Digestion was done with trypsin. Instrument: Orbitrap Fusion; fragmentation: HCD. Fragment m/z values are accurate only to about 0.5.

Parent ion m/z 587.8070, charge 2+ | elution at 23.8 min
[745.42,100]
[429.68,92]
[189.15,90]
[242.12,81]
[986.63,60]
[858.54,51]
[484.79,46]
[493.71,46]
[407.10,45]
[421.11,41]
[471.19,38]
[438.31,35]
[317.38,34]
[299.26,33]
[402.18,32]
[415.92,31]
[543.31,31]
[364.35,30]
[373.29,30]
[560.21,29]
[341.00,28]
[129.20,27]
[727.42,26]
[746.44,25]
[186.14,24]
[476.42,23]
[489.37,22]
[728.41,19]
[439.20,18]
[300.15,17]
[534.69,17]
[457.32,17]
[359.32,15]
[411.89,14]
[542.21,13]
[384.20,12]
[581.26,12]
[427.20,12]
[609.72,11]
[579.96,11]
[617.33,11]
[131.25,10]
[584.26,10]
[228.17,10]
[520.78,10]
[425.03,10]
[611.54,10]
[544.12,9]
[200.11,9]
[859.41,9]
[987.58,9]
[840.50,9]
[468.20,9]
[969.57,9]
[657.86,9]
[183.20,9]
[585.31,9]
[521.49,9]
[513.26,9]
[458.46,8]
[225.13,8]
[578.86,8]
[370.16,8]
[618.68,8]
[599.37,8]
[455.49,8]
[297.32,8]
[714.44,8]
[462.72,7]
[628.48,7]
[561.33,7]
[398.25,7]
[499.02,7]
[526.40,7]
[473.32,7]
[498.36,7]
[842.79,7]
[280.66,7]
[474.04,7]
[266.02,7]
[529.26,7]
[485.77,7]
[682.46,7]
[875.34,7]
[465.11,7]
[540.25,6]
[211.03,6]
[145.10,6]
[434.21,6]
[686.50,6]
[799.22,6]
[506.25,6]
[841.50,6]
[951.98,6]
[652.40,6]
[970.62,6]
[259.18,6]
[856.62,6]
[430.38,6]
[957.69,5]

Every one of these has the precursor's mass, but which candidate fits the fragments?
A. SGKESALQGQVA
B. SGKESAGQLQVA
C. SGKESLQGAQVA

Answer: B
Counting the matched b and y ions gives 14 for A, 18 for B and 12 for C.

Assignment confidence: 0.99
Fragment ions: b2 (145.10), y2 (189.15), y3-H2O (299.26), y3 (317.38), b8^2+ (373.29), b4-H2O (384.20), b4 (402.18), y4 (430.38), b5-H2O (471.19), b5 (489.37), b6-H2O (542.21), b11^2+ or b6-NH3 (543.31), b6 (560.21), b6 13C (561.33), p-H2O^2+ (578.86), b7-H2O (599.37), b7 (617.33), y7 (686.50), b8-H2O (727.42), b8 (745.42), b8 13C (746.44), b9-H2O (840.50), b9 (858.54), b9 13C (859.41), b10-NH3 (969.57), b10-NH3 13C (970.62), b10 (986.63), b10 13C (987.58)